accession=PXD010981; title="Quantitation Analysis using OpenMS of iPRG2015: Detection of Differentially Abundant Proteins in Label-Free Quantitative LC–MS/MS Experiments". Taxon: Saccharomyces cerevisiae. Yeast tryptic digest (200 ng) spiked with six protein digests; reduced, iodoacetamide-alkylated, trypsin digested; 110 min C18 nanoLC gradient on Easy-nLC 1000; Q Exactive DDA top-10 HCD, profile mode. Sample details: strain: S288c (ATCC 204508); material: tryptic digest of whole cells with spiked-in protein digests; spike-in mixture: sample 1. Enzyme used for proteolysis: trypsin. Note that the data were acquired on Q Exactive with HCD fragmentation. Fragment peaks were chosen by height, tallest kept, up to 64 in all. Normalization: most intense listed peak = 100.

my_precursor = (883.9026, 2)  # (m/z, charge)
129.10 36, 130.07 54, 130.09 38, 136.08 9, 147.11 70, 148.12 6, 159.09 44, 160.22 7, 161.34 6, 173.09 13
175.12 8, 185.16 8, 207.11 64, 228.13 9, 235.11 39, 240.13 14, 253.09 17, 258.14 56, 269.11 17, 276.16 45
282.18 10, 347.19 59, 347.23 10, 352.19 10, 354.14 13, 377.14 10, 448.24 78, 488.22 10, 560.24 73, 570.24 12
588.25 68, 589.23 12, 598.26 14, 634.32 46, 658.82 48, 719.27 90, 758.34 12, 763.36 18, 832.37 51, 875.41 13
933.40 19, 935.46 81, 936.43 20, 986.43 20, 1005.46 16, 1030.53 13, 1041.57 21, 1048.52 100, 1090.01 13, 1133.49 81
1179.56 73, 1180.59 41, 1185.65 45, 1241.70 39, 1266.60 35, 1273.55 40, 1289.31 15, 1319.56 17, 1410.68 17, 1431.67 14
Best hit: SFTDHMLTAEWTAEK
How sure: near certain
Modified residues: none
Error: -4.2 ppm
Intensity explained: 75%
Backbone bonds with an ion: 13 of 14
Organism: Saccharomyces cerevisiae
Neutral mass: 1765.791 Da
Peak identities:
129.10 36 y1-H2O, 130.07 54 none, 130.09 38 y1-NH3, 136.08 9 none, 147.11 70 y1, 148.12 6 none, 159.09 44 W immonium, 160.22 7 none, 161.34 6 none, 173.09 13 int TA
175.12 8 none, 185.16 8 none, 207.11 64 a2, 228.13 9 none, 235.11 39 b2, 240.13 14 none, 253.09 17 int DH, 258.14 56 y2-H2O, 269.11 17 int HM, 276.16 45 y2
282.18 10 none, 347.19 59 y3, 347.23 10 none, 352.19 10 none, 354.14 13 int TDH, 377.14 10 none, 448.24 78 y4, 488.22 10 int TAEW, 560.24 73 a5, 570.24 12 b5-H2O
588.25 68 b5, 589.23 12 none, 598.26 14 none, 634.32 46 y5, 658.82 48 y11²⁺, 719.27 90 b6, 758.34 12 y13-NH3²⁺, 763.36 18 y6, 832.37 51 b7, 875.41 13 parent-NH3²⁺
933.40 19 b8, 935.46 81 y8, 936.43 20 none, 986.43 20 b9-H2O, 1005.46 16 none, 1030.53 13 y9-H2O, 1041.57 21 none, 1048.52 100 y9, 1090.01 13 none, 1133.49 81 b10
1179.56 73 y10, 1180.59 41 none, 1185.65 45 none, 1241.70 39 none, 1266.60 35 none, 1273.55 40 none, 1289.31 15 none, 1319.56 17 b11, 1410.68 17 none, 1431.67 14 y12